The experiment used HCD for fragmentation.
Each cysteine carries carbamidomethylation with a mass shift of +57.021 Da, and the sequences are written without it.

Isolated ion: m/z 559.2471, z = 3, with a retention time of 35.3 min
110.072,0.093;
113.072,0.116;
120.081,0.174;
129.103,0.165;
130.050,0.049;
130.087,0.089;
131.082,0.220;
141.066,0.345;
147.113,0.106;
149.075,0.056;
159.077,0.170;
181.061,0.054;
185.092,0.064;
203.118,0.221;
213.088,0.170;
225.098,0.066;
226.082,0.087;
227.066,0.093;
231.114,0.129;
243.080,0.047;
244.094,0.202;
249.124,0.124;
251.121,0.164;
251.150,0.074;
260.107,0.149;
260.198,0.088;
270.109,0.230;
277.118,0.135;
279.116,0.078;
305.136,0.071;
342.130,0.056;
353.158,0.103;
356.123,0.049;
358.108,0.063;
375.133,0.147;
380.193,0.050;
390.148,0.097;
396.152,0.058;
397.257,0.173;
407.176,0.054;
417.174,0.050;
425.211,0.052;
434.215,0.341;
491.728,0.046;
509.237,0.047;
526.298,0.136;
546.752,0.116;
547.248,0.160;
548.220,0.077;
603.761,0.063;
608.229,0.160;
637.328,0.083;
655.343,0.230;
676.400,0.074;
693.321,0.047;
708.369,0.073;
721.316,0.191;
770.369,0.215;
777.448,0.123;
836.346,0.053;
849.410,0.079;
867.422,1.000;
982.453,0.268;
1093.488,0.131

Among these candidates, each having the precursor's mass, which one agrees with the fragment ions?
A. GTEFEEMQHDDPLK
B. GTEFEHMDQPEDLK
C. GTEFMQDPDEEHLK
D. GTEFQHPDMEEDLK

C, peptide GTEFMQDPDEEHLK. Compare the matched b and y ions: 3 for A, 3 for B, 11 for C and 3 for D.

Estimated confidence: 0.99
Identified fragments:
147.113,y1
260.198,y2
397.257,y3
526.298,y4
655.343,y5
770.369,y6
867.422,y7
434.215,y7 2+
982.453,y8
491.728,y8 2+
159.077,b2
129.103,y1-H2O
130.087,y1-NH3
637.328,y5-H2O
849.410,y7-H2O
425.211,y7-H2O 2+
1093.488,y9-NH3
546.752,y9-H2O 2+
547.248,y9-NH3 2+
141.066,b2-H2O
270.109,b3-H2O
417.174,b4-H2O
548.220,b5-H2O
131.082,a2
185.092,int DP-CO
213.088,int DP
244.094,int QD
249.124,int EF-CO
251.121,int FM-CO
251.150,int HL
260.107,int MQ
277.118,int EF
279.116,int FM
342.130,int PDE
375.133,int MQD
380.193,int EHL
396.152,int EEH
407.176,int FMQ
509.237,int EEHL
608.229,int PDEEH
721.316,int PDEEHL
110.072,Imm-H
120.081,Imm-F